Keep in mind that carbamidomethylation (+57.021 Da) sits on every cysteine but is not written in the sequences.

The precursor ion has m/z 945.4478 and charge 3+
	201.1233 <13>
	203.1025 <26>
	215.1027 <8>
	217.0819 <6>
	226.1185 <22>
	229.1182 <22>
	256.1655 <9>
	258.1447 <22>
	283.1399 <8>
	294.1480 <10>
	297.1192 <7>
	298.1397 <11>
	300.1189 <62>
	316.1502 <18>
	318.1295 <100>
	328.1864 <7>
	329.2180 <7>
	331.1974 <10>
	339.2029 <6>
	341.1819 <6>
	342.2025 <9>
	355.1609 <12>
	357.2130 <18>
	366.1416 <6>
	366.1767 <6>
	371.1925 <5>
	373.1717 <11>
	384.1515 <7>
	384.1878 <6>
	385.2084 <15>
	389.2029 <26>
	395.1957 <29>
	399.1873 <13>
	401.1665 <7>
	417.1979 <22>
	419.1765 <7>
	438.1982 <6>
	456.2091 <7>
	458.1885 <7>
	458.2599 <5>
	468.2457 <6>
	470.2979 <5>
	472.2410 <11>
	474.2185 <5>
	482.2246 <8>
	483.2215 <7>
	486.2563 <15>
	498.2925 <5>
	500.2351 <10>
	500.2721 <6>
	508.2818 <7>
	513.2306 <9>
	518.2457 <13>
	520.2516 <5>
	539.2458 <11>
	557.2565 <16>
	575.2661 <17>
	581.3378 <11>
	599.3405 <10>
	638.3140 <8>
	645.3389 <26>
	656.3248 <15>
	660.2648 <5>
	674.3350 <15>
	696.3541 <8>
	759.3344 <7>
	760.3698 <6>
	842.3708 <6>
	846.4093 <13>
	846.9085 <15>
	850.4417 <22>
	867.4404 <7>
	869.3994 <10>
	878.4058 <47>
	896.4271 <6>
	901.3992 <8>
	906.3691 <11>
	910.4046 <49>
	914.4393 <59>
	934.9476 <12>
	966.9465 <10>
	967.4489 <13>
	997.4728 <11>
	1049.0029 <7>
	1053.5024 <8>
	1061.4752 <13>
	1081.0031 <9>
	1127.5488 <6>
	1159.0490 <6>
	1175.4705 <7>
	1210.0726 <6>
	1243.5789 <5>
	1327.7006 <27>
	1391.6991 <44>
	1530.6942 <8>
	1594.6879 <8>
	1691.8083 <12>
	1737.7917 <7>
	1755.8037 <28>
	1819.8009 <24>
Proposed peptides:
- TTDVTGVVELPQGTEMVM[Dioxidation]PGDHITM[Oxidation]K (60%)
- TTDVTGVVELPQGTEM[Dioxidation]VMPGDHITM[Oxidation]K (30%)
The site of the modification is ambiguous.
Protein's organism: Acetivibrio thermocellus
Labelled peaks, assuming the first:
y2: 294.1480
y3: 395.1957
y4: 508.2818
y5: 645.3389
y6: 760.3698
y8: 914.4393
y14: 1594.6879
y16: 1819.8009
y16++: 910.4046
y17++: 966.9465
y19++: 1081.0031
y21++: 1159.0490
b2: 203.1025
b3: 318.1295
b4: 417.1979
b5: 518.2457
b6: 575.2661
b7: 674.3350
y3-CH4SO: 331.1974
y5-CH4SO: 581.3378
y8-CH4SO: 850.4417
y8-H2O: 896.4271
y11-CH4SO: 1243.5789
y14-CH4SO: 1530.6942
y16-CH4SO: 1755.8037
y16-CH4SO++: 878.4058
y16-H2O++: 901.3992
y17-CH4SO++: 934.9476
y19-CH4SO++: 1049.0029
b3-H2O: 300.1189
b4-H2O: 399.1873
b5-H2O: 500.2351
b6-H2O: 557.2565
b7-H2O: 656.3248
a4: 389.2029
internal VT: 201.1233
internal DV: 215.1027
internal TD: 217.0819
internal PQ: 226.1185
internal VE: 229.1182
internal GVV: 256.1655
internal VTG: 258.1447
internal PQG: 283.1399
internal TDV-H2O: 298.1397
internal TDV: 316.1502
internal VVE: 328.1864
internal LPQ: 339.2029
internal VEL: 342.2025
internal VTGV: 357.2130
internal DHI: 366.1767
internal DVTG: 373.1717
internal PQGT: 384.1878
internal GVVE: 385.2084
internal ELPQ: 468.2457
internal PQGTE: 513.2306
internal PGDHI: 520.2516
y17++ M+1: 967.4489

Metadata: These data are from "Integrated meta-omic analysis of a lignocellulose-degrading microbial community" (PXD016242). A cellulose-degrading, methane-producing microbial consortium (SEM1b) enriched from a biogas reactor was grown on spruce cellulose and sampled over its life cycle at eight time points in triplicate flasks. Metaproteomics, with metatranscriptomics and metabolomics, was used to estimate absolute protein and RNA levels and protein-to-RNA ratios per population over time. Recorded for this sample: organism: SEM1b microbial consortium (Ruminiclostridium thermocellum, Coprothermobacter proteolyticus, Methanothermobacter thermautotrophicus and others); material: cells from culture; medium: spruce cellulose medium; time: 23 h. Proteins were proteolysed with trypsin. How were the spectra acquired? On Q Exactive, using HCD.